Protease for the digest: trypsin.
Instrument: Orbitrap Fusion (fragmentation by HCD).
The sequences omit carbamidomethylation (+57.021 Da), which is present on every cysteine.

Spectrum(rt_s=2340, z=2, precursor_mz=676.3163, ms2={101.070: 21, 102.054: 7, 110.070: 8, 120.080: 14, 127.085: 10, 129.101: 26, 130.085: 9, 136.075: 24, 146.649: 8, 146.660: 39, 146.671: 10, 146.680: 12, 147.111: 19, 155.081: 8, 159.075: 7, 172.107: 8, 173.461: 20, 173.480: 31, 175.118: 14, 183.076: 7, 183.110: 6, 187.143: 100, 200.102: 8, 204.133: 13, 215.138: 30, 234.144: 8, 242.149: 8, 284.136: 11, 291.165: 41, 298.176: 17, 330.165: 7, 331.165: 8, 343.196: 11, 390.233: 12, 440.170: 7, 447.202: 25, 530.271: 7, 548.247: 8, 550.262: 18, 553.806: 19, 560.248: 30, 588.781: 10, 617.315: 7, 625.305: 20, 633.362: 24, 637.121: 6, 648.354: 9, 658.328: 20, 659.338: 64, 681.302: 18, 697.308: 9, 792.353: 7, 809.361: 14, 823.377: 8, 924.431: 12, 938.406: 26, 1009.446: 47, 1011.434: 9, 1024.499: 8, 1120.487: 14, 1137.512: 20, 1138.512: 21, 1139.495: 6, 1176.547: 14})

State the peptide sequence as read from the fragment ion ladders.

The precursor has m/z 676.3163 and charge 2+, which gives a neutral mass of 1350.618 Da.

y series read C-terminus first; origin at water plus a proton (19.018):
y1 147.111: +128.093 = K
y2 204.133: +57.022 = G
y3 291.165: +87.032 = S
y4 390.233: +99.068 = V
y5 550.262: +160.029 = C(+57.02)
y6 681.302: +131.040 = M
y7 809.361: +128.059 = Q
y8 938.406: +129.045 = E
y9 1009.446: +71.040 = A
What is left from the last y ion to MH+: 342.18 = a gap that could be R + W

b ladder (N-terminus first), start = proton (1.007):
b2 215.138: +214.131 = a gap that could be L/I + T
b3 343.196: +128.058 = Q

Putting the steps together: [214.131]QAEQMCVSGK. This is not a full sequence.

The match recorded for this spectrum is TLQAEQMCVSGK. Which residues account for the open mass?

TL weighs 214.132, for the gap of 214.131.
Total: 1350.627 Da calculated, 1350.618 Da from the precursor.

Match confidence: 0.90
Annotated peaks: a2 (187.143); y9 (1009.446); y3 (291.165); b2 (215.138); y10-H2O++ (560.248); y1-H2O (129.101); y8 (938.406); immonium Q (101.070); y1 (147.111); y5 (550.262); y6 (681.302); y7 (809.361); y2 (204.133); y4 (390.233); b3 (343.196); y1-NH3 (130.085); immonium E (102.054)